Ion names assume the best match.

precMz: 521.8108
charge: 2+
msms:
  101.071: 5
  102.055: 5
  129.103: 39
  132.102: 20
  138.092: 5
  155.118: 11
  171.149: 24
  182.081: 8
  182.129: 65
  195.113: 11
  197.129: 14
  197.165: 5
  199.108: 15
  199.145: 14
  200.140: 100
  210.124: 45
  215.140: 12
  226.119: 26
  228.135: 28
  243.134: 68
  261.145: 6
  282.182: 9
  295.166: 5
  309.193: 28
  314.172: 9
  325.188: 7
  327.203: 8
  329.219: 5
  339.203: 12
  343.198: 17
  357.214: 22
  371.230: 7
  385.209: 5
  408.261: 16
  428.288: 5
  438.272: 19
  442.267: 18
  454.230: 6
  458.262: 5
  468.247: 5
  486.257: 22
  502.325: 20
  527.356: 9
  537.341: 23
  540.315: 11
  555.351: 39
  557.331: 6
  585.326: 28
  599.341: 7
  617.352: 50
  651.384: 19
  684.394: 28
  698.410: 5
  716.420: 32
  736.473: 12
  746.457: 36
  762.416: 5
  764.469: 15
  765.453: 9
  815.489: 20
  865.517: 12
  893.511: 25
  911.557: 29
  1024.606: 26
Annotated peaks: y1 +L 132.102 | y2 +E 261.145 | y4 +KL 502.325 | y5 +D 617.352 | y6 +V 716.420 | y7 +V 815.489 | b2 +QV 228.135 | b3 +V 327.203 | y2-H2O 243.134 | y5-H2O 599.341 | y6-H2O 698.410 | b2-H2O 210.124 | b3-H2O 309.193 | b4-H2O 408.261 | b6-H2O 651.384 | b7-H2O 764.469 | b7-NH3 765.453 | b8-H2O 893.511 | a1 101.071 | a2 200.140 | VV-CO internal 171.149 | VV internal 199.145 | VVD internal 314.172 | VDK internal 343.198 | DKL internal 357.214 | KLE internal 371.230 | VVDK internal 442.267 | DKLE internal 486.257 | imm E 102.055
Candidate sequences:
- QVVVDKLEL, firm
Molecular formula: C47H83N11O15 | Monoisotopic mass: 1041.6070 Da | Precursor error: +0.0 ppm | Backbone bonds with an ion: 6 of 8 | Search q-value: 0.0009 | Protein's organism: Caenorhabditis elegans | Observed mass: 1041.607 Da | Order not shown by the fragments: Q1-V2, K6-L7

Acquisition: The sample under study is from Caenorhabditis elegans. Experimental condition: strain: syp-4::ha(ie29); gfp::cosa-1(meIs8); genotype: HA-tagged SYP-4, GFP-tagged COSA-1; material: meiotic nuclei from germline; time: young adult (48 hours after L1); medium: peptone-enriched nematode growth medium with E. coli OP50; treatment: bait: anti-HA antibody (SYP-4::HA); extract: anti-HA immunoprecipitation, in-gel digestion. Digestion enzyme: chymotrypsin.